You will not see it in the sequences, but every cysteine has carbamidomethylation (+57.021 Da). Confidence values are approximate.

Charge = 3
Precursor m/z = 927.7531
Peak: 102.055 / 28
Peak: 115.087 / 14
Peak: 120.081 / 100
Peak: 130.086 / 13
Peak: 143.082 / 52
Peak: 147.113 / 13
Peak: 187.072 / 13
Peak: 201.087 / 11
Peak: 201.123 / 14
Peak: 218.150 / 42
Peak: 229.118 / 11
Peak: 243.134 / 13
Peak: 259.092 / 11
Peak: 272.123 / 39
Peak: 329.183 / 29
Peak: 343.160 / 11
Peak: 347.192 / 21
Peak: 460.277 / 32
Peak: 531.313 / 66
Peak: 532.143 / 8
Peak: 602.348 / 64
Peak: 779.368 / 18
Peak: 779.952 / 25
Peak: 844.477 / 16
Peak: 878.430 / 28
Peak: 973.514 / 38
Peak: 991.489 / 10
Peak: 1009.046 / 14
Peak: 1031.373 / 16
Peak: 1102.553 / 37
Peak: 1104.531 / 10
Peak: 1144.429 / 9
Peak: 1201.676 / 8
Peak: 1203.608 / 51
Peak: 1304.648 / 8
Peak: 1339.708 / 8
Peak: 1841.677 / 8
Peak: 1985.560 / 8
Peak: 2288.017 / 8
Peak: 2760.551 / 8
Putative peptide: AAEADDDDIDLFGETTEEELAALEAK
Confidence: almost certain
Alternatives: -
Modifications: none | Calculated monoisotopic mass: 2780.2400 Da | Bonds covered: 15 of 25 | Neutral mass: 2780.237 Da | Order taken from the database: D5-D10, L11-E14, E19-L20
Marked peaks: 102.06 (Imm-E), 115.09 (a2), 120.08 (Imm-F), 130.09 (y1-NH3), 143.08 (b2), 147.11 (y1), 187.07 (int(AD)), 201.09 (int(AE)), 201.12 (y2-NH3), 218.15 (y2), 229.12 (int(DI)), 243.13 (int(EL)), 259.09 (int(EE)), 272.12 (b3), 329.18 (y3-H2O), 343.16 (b4), 347.19 (y3), 460.28 (y4), 531.31 (y5), 602.35 (y6), 844.48 (y8), 973.51 (y9), 1031.37 (b10), 1102.55 (y10), 1203.61 (y11), 1304.65 (y12)

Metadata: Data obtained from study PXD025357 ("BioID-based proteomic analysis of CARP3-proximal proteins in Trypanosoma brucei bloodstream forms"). The sample originates from Trypanosoma brucei. The sample: material: cells; time: bloodstream form. Digestion of the proteins employed trypsin. Mass spectrometer: Q Exactive. Fragment m/z values are singly charged equivalents where a charge could be assigned, and as recorded otherwise.